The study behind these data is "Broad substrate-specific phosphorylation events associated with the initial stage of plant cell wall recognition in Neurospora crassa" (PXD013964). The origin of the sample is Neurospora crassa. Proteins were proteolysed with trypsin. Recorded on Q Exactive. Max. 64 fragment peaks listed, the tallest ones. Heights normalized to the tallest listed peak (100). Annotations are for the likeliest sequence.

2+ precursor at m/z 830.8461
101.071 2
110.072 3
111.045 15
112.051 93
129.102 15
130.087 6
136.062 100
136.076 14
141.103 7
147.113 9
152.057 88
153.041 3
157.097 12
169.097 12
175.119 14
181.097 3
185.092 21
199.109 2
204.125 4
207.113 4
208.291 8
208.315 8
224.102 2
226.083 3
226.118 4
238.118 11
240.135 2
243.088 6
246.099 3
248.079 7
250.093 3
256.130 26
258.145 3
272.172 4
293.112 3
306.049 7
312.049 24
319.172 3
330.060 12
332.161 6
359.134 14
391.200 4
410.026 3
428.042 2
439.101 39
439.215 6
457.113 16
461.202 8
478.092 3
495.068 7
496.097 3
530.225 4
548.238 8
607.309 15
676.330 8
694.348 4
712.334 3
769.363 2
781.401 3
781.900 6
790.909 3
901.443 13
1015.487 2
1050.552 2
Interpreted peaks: y1 (147.113); y3 (439.215); y5 (607.309); b2 (185.092); b3 (256.130); b5 (548.238); y1-H2O (129.102); y1-NH3 (130.087); y2-H2O (258.145); y6-H3PO4 (676.330); y8-H3PO4 (901.443); y9-H3PO4 (1015.487); b3-H2O (238.118); b5-H2O (530.225); a2 (157.097); int PAY (332.161); int PAYE (461.202); immonium Q (101.071); immonium Y (136.076)
Candidate peptides: {"SPAYENPQS[+79.9663]PAYEK": "near certain, 99%"}
Chemical formula: C70H102N17O28P
Mass error: -2.5 ppm
Share of listed intensity explained: 25%
Protein: Dim2-associated protein 1 (dap-1, V5IMT0)
Residues: 1401-1414
Order not fixed by the main ion series: S1-P2, Y4-E5, N6-S9, P10-A11, Y12-E13